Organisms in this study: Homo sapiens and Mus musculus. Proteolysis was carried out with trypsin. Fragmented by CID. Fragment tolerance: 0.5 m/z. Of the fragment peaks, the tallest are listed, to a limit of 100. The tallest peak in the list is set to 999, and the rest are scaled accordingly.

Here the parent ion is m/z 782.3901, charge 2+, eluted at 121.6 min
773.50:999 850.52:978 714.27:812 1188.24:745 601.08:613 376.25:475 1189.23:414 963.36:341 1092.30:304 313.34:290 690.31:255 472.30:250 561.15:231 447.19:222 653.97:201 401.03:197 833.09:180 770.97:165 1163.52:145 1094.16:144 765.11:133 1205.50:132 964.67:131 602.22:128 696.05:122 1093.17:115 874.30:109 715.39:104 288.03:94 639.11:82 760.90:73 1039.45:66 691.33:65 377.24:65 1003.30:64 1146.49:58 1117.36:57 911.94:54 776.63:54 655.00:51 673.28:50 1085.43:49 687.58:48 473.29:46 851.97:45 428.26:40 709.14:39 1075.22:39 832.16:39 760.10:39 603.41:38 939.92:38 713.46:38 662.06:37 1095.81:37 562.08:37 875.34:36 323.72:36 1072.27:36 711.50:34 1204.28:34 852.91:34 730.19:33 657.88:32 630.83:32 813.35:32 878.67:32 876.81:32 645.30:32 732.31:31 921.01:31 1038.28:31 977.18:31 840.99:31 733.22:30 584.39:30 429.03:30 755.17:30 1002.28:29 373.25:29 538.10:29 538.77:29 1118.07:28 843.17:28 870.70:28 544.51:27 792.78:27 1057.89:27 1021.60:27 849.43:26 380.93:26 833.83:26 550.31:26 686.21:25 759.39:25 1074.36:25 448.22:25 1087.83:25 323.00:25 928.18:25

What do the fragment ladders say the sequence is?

For precursor m/z 782.3901 and charge 2+: neutral mass 1562.766 Da.

y ions, from the C-terminus, starting at water plus a proton (19.018):
y1 376.25: +357.23 = K(+229.16)
y2 447.19: +70.94 = A
y3 561.15: +113.96 = N
y4 690.31: +129.16 = E
y5 850.52: +160.21 = C(+57.02)
y6 963.36: +112.84 = L/I
y7 1092.30: +128.94 = E
y8 1163.52: +71.22 = A
Remainder from the last y ion to MH+: 400.25 = a gap, not read here

b fragments, read from the N-terminus, starting with one proton (1.007):
b2 288.03: +287.02 = perhaps M + R, or T + W (order unknown)
b3 401.03: +113.00 = L/I
b4 472.30: +71.27 = A
b5 601.08: +128.78 = E
b6 714.27: +113.19 = L/I
b7 874.30: +160.03 = C(+57.02)
b8 1003.30: +129.00 = E
b9 1117.36: +114.06 = N
b10 1188.24: +70.88 = A
MH+ less water exceeds the last b ion by 357.52, corresponding to K(+229.16)

What the steps support is {287.02}LAELC(cam)ENAK(tmt); they leave the rest open. L stands for leucine or isoleucine, which have the same mass.

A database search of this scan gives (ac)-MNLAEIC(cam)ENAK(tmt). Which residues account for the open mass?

The gap of 287.02 is (ac)-MN, calculated 287.094.
The whole peptide comes to 1562.764 Da, against 1562.766 measured.

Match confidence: near certain
Peak identities: 288.03 = b_2, 376.25 = y_1, 377.24 = y_1 isotope, 401.03 = b_3, 447.19 = y_2, 448.22 = y_2 isotope, 472.30 = b_4, 473.29 = b_4 isotope, 561.15 = y_3, 562.08 = y_3 isotope, 601.08 = b_5, 602.22 = b_5 isotope, 639.11 = y_9++, 673.28 = y_4-NH3, 690.31 = y_4, 691.33 = y_4 isotope, 696.05 = y_10++ or b_6-H2O, 714.27 = b_6, 715.39 = b_6 isotope, 773.50 = parent-H2O++, 850.52 = y_5, 874.30 = b_7, 875.34 = b_7 isotope, 963.36 = y_6, 1003.30 = b_8, 1074.36 = y_7-H2O, 1092.30 = y_7, 1093.17 = y_7 isotope, 1117.36 = b_9, 1146.49 = y_8-NH3, 1163.52 = y_8, 1188.24 = b_10, 1189.23 = b_10 isotope